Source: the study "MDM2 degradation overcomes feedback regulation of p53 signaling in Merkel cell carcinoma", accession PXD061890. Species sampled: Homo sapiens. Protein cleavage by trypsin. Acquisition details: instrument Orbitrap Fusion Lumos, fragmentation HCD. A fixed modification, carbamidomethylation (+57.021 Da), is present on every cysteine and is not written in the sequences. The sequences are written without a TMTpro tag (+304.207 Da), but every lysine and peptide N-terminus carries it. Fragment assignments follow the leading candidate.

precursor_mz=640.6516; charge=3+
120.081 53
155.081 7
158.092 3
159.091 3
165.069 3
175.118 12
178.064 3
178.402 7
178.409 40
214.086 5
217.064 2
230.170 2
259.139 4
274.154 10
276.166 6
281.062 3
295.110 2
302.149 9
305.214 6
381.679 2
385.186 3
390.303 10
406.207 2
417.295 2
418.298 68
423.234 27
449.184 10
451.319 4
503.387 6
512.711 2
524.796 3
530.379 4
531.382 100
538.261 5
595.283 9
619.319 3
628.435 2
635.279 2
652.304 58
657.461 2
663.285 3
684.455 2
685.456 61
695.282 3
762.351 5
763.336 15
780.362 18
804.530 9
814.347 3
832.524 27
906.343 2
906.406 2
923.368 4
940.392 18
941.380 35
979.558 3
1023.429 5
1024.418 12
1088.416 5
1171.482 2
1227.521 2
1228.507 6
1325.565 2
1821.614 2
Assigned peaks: immonium F 120.081 | int. PG 155.081 | y1-NH3+ 158.092 | y1+ 175.118 | y2-NH3+ 259.139 | y2+ 276.166 | int. FM(+15.99) 295.110 | int. PGF 302.149 | intact tag 305.214 | y7-H2O++ 381.679 | a1+ 390.303 | y3-NH3+ 406.207 | b1+ 418.298 | y3+ 423.234 | int. PGFM(+15.99) 449.184 | a2+ 503.387 | b2+ 531.382 | y4+ 538.261 | y5+ 595.283 | b3+ 628.435 | y6-NH3+ 635.279 | y6+ 652.304 | a4+ 657.461 | b4+ 685.456 | y7-H2O+ 762.351 | y7-NH3+ 763.336 | y7+ 780.362 | a5+ 804.530 | b5+ 832.524 | y8-NH3+ 923.368 | y8+ 940.392 | b6+ 979.558 | y9-CH4SO+ 1023.429 | y11-CH4SO+ 1227.521
Top candidate: IIPGFM(+15.99)CQGGDFTR via the M+1 peak (highly likely)
Mods: oxidation on M6 | Neutral mass: 1918.933 Da (M+1 peak) | Residues whose order the peaks leave open: none